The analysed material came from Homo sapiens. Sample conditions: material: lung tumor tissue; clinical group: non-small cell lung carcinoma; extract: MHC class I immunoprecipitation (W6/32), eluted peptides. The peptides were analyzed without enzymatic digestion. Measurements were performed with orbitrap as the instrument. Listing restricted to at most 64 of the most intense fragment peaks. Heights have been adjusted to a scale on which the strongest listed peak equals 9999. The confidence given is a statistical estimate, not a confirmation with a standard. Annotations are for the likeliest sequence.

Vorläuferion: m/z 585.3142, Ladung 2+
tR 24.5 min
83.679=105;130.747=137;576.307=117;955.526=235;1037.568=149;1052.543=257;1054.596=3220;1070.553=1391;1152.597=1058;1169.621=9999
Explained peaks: 1054.596 = y8, 1052.543 = b8, 1037.568 = y8-NH3, 576.307 = precursor-H2O^2, 1169.621 = precursor
Best match: DMRKRHVEV
Conf.: fairly confident
Close rivals: none in contention
Monoisotopic mass: 1168.6135 Da
Mass error: +0.3 ppm
Bonds covered: 2 of 8
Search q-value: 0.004
Protein's organism: Homo sapiens
Order not fixed by the main ion series: M2-E8